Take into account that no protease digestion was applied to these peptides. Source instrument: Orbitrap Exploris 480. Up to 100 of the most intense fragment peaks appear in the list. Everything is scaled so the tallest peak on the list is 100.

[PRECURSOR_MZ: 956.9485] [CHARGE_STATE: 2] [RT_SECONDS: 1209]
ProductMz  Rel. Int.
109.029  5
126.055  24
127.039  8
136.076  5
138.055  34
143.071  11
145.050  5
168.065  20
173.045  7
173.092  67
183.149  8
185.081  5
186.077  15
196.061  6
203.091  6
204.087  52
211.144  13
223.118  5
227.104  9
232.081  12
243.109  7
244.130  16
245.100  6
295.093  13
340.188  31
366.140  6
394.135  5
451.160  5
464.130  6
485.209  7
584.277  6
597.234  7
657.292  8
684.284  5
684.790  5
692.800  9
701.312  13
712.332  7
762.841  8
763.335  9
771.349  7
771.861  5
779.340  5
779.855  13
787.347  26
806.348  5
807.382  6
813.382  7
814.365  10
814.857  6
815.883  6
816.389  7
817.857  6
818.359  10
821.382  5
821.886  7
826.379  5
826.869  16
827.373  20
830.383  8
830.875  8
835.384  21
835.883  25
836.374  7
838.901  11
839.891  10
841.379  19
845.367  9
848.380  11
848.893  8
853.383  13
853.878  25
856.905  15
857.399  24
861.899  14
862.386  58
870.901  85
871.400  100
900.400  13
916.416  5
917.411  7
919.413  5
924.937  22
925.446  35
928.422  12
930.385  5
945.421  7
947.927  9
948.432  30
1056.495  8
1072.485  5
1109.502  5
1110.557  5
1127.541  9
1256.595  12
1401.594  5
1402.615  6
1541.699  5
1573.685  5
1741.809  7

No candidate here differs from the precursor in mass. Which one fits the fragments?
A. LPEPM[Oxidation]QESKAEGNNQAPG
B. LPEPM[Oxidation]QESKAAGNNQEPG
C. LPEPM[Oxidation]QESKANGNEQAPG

A.

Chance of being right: 99%
Labelled peaks: y2 173.092, a2 183.149, b2 211.144, y3 244.130, b3 340.188, b5 584.277, y7 657.292, b6 712.332, b14-NH3++ 762.841, b14++ 771.349, y15++ 787.347, a7 813.382, b15-H2O++ 826.379, b15-NH3++ 826.869, b15-NH3++ 13C 827.373, b15++ 835.384, b15++ 13C 835.883, b7 841.379, b16-H2O++ 861.899, b16-NH3++ 862.386, b16++ 870.901, b16++ 13C 871.400, y17++ 900.400, b17++ 919.413, parent-CH4SO++ 924.937, parent-CH4SO++ 13C 925.446, b8 928.422, parent-H2O++ 947.927, parent-NH3++ 948.432, b9 1056.495, y11 1072.485, b10 1127.541, b11 1256.595, b14 1541.699, y15 1573.685